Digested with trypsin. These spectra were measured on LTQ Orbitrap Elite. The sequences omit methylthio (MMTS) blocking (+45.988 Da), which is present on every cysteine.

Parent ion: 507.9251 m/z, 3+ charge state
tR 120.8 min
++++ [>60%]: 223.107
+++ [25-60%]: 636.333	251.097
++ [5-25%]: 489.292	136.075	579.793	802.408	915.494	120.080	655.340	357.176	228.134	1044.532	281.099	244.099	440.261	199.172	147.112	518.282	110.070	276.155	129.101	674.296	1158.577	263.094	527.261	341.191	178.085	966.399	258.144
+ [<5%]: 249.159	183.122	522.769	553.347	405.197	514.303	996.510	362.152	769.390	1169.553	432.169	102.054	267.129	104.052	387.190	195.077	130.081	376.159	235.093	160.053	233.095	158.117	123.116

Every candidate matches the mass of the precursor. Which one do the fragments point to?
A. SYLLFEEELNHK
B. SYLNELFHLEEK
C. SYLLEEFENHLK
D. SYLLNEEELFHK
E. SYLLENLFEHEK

Best fit: B
The counts of b and y ions that match are 5 for A, 12 for B, 4 for C, 5 for D and 6 for E.

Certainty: almost certain, 99%
Matched peaks: y1 = 147.112, y2 = 276.155, y3 = 405.197, y4 = 518.282, y5 = 655.340, y6 = 802.408, y7 = 915.494, y8 = 1044.532, y8++ = 522.769, y9 = 1158.577, y9++ = 579.793, y10++ = 636.333, y1-H2O = 129.101, y2-H2O = 258.144, y3-H2O = 387.190, b2-H2O = 233.095, a2 = 223.107, int. LN = 228.134, int. LNE = 357.176, int. ELFH = 527.261, E immonium = 102.054, H immonium = 110.070, F immonium = 120.080, Y immonium = 136.075